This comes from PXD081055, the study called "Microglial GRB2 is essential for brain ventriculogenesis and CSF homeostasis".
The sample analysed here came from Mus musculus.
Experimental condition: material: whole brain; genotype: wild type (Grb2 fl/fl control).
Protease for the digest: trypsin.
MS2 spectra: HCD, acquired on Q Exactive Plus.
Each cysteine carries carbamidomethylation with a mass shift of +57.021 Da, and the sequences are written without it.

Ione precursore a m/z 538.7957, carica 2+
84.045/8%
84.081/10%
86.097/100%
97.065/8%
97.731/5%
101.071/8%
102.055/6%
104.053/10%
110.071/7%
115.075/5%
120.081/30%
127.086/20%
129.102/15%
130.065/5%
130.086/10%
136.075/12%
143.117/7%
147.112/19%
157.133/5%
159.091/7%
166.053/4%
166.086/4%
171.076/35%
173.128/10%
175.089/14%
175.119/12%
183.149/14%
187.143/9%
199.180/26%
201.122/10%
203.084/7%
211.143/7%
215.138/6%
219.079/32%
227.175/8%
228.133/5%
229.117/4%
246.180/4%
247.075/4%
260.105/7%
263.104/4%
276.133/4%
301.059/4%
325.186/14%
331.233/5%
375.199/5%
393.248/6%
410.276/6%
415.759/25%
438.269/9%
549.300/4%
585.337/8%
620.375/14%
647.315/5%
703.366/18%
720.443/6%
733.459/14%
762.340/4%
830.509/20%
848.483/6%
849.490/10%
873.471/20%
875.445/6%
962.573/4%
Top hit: DMPLNIFVK
Chance of being right: 0.99
Alternatives: none found
PTMs: none
Chemical formula: C50H81N11O13S
Calculated monoisotopic mass: 1075.5736 Da
Error: +3.0 ppm
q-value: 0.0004
From protein: Protein furry homolog (Fry, E9Q8I9)
Location: 449-457
Measured neutral mass: 1075.577 Da
Order not fixed by the main ion series: D1-M2, N5-I6
Annotation:
* 84.081 = Imm-K-NH3
* 86.097 = Imm-L/I
* 104.053 = Imm-M
* 120.081 = Imm-F
* 129.102 = y1-H2O
* 130.086 = y1-NH3
* 147.112 = y1
* 219.079 = a2
* 246.180 = y2
* 247.075 = b2
* 325.186 = int. PLN
* 375.199 = int. NIF
* 393.248 = y3
* 415.759 = y7²⁺
* 438.269 = int. PLNI
* 585.337 = int. PLNIF
* 620.375 = y5
* 733.459 = y6
* 830.509 = y7